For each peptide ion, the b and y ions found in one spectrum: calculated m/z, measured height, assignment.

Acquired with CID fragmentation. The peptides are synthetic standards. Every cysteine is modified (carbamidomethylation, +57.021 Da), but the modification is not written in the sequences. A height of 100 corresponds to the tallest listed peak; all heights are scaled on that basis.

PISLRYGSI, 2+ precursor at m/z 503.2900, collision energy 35
> [211.144, 17] <b2+>
> [219.134, 2] <y2+>
> [298.176, 4] <b3+>
> [394.227, 1] <b7++>
> [411.260, 1] <b4+>
> [437.743, 6] <b8++>
> [439.219, 3] <y4+>
> [567.361, 7] <b5+>
> [595.320, 6] <y5+>
> [708.404, 7] <y6+>
> [730.425, 2] <b6+>
> [787.446, 3] <b7+>
> [795.436, 100] <y7+>
> [874.478, 4] <b8+>
> [908.520, 7] <y8+>

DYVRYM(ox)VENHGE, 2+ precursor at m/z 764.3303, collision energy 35
> [279.098, 4] <b2+>
> [342.141, 23] <y3+>
> [342.651, 2] <y6++>
> [378.166, 1] <b3+>
> [422.687, 6] <b6++>
> [456.184, 22] <y4+>
> [534.267, 10] <b4+>
> [536.742, 1] <b8++>
> [575.751, 4] <y9++>
> [585.226, 17] <y5+>
> [593.763, 7] <b9++>
> [625.285, 9] <y10++>
> [662.293, 100] <b10++>
> [684.295, 14] <y6+>
> [690.804, 62] <b11++>
> [697.330, 14] <b5+>
> [706.817, 76] <y11++>
> [831.330, 4] <y7+>
> [844.366, 15] <b6+>
> [943.434, 25] <b7+>
> [994.393, 10] <y8+>
> [1072.477, 58] <b8+>
> [1150.495, 4] <y9+>
> [1186.520, 60] <b9+>
> [1249.563, 1] <y10+>
> [1323.579, 2] <b10+>

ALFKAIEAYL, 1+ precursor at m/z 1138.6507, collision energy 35
> [460.292, 7] <b4+>
> [495.245, 3] <y4+>
> [531.329, 11] <b5+>
> [644.413, 28] <b6+>
> [679.366, 2] <y6+>
> [773.456, 20] <b7+>
> [807.461, 15] <y7+>
> [844.493, 54] <b8+>
> [954.529, 4] <y8+>
> [1007.556, 100] <b9+>

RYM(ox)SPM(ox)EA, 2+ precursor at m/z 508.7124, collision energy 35
> [219.098, 5] <y2+>
> [320.172, 2] <b2+>
> [399.667, 10] <b6++>
> [463.186, 15] <y4+>
> [464.189, 100] <b7++>
> [467.207, 16] <b3+>
> [550.218, 10] <y5+>
> [554.239, 12] <b4+>
> [697.253, 2] <y6+>
> [798.327, 24] <b6+>

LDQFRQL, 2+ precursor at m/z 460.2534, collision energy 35
> [132.102, 2] <y1+>
> [229.118, 51] <b2+>
> [260.160, 11] <y2+>
> [330.677, 5] <b5++>
> [346.198, 62] <y5++>
> [357.177, 36] <b3+>
> [394.706, 51] <b6++>
> [403.711, 12] <y6++>
> [416.262, 55] <y3+>
> [504.245, 14] <b4+>
> [563.330, 93] <y4+>
> [660.346, 25] <b5+>
> [691.389, 100] <y5+>
> [788.405, 24] <b6+>
> [806.416, 29] <y6+>

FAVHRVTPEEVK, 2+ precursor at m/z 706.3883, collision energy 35
> [219.113, 2] <b2+>
> [246.181, 16] <y2+>
> [318.181, 1] <b3+>
> [355.708, 17] <b6++>
> [375.224, 7] <y3+>
> [454.759, 2] <b8++>
> [455.240, 19] <b4+>
> [479.272, 1] <y8++>
> [504.266, 5] <y4+>
> [519.280, 5] <b9++>
> [547.801, 9] <y9++>
> [583.801, 100] <b10++>
> [597.336, 23] <y10++>
> [601.319, 58] <y5+>
> [611.341, 17] <b5+>
> [632.854, 3] <y11++>
> [633.336, 49] <b11++>
> [710.410, 3] <b6+>
> [801.435, 9] <y7+>
> [811.457, 70] <b7+>
> [908.510, 2] <b8+>
> [957.536, 8] <y8+>
> [1037.553, 25] <b9+>
> [1094.595, 11] <y9+>
> [1166.595, 76] <b10+>
> [1193.664, 3] <y10+>
> [1264.701, 2] <y11+>
> [1265.664, 25] <b11+>